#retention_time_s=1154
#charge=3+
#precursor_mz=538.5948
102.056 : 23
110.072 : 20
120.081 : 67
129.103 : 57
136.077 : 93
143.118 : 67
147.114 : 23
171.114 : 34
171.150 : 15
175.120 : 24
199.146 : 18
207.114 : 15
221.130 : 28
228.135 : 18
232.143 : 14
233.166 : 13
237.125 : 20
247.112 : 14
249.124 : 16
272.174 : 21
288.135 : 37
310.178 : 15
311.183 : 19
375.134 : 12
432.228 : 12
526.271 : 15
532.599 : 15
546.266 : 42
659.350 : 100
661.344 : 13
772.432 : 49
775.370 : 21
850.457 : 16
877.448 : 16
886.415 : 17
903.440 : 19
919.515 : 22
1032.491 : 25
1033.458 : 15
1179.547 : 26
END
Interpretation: VAYTFEQNTEFHK
Certainty: 99%
Modified residues: none; Elemental formula: C74H104N18O23; Precursor error: +6.4 ppm; Backbone bonds with an ion: 7 of 12; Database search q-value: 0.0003; Organism: Acididesulfobacillus acetoxydans
Annotation: imm. E at 102.056 | imm. H at 110.072 | imm. F at 120.081 | y1-H2O at 129.103 | imm. Y at 136.077 | a2 at 143.118 | y1 at 147.114 | b2 at 171.114 | prec-H2O 3+ at 532.599 | y5 at 661.344 | y6 at 775.370 | y7-NH3 at 886.415 | y7 at 903.440 | y8 at 1032.491 | y9 at 1179.547

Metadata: The sample was obtained from Acididesulfobacillus acetoxydans. Experimental condition: strain: DSM 29876; material: cells; medium: anoxic basal medium with glycerol and yeast extract; time: mid-exponential phase; treatment: nitrate as electron acceptor (20 mM nitrate). The enzyme used for digestion was trypsin. Fragmentation was carried out by HCD, with Orbitrap Exploris 480 as the instrument.